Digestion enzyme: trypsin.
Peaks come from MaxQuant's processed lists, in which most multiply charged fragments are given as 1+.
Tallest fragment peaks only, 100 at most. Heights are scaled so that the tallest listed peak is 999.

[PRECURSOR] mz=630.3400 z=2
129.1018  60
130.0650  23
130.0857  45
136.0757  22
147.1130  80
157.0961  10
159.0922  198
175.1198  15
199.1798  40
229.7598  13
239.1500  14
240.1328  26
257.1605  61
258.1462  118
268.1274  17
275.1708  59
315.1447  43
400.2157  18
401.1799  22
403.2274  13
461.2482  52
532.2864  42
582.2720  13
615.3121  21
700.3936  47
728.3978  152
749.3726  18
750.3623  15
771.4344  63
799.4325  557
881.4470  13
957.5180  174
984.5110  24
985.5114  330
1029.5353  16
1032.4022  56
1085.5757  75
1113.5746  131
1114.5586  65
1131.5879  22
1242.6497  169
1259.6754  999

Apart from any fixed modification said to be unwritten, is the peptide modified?
No.

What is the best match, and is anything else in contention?
RDEITLAWQK (prob. 99%)

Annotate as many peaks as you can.
y1-H2O	129.1018
y1-NH3	130.0857
y1	147.1130
immonium W	159.0922
y2-H2O	257.1605
y2-NH3	258.1462
y2	275.1708
int WQ	315.1447
b7^2	400.2157
b3	401.1799
y3	461.2482
y4	532.2864
b5	615.3121
b6	728.3978
a7	771.4344
b7	799.4325
a8	957.5180
b8	985.5114
y9-H2O	1085.5757
b9	1113.5746
p	1259.6754

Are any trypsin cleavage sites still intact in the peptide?
The peptide has 1, after R1.

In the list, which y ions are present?
y1, y2, y3 and y4.

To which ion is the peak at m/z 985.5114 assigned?
m/z 985.5114 is due to b8, that is, the first 8 residues (RDEITLAW), charge 1+.

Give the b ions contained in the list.
b3, b5, b6, b7, b8 and b9.